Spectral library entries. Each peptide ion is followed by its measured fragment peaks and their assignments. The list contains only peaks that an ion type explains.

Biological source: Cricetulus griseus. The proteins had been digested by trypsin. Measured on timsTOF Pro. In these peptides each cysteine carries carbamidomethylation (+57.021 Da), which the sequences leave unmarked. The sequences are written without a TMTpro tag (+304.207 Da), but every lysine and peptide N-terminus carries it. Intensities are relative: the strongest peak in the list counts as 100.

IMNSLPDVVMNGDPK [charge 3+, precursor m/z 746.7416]
BEGIN PEAKS
104.055/11 (Imm-M),
312.157/17 (internal PDV),
418.302/18 (b1),
451.320/12 (y1),
548.371/100 (y2),
663.384/30 (b3),
720.421/16 (y4),
722.418/7 (a4),
732.401/25 (b4-H2O),
750.411/73 (b4),
817.440/4 (y5-NH3),
834.463/15 (y5),
845.480/21 (b5-H2O),
863.495/70 (b5),
948.478/5 (y6-NH3),
965.502/16 (y6),
1047.542/2 (y7-NH3),
1064.572/6 (y7),
1075.582/18 (b7),
1146.621/4 (y8-NH3),
1174.636/8 (b8)
END PEAKS
Confidence: 99%

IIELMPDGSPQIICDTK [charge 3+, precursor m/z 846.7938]
BEGIN PEAKS
339.206/10 (internal PQI),
357.141/6 (internal PDGS),
418.302/6 (b1),
451.321/26 (y1),
531.384/9 (b2),
582.254/10 (internal PDGSPQ),
632.430/5 (a3),
639.856/26 (y8²⁺),
660.423/35 (b3),
667.392/25 (y3),
773.510/68 (b4),
827.427/100 (y4),
904.549/84 (b5),
940.504/48 (y5),
1053.595/10 (y6),
1116.635/9 (b7),
1260.695/23 (b9)
END PEAKS
Confidence: 99%

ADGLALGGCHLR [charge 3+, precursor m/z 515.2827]
BEGIN PEAKS
110.072/100 (Imm-H),
175.121/9 (y1),
275.080/1 (internal GGC),
305.214/1 (whole tag),
376.253/4 (b1),
388.163/2 (internal LGGC),
408.235/4 (y3-NH3),
412.140/2 (internal GGCH),
425.264/4 (y3),
491.278/18 (b2),
548.299/41 (b3),
585.294/3 (y4),
633.388/19 (a4),
642.312/3 (y5),
661.382/19 (b4),
682.307/5 (y6-NH3),
699.333/25 (y6),
732.420/5 (b5),
795.387/2 (y7-NH3),
812.419/11 (y7),
883.453/5 (y8)
END PEAKS
Confidence: 99%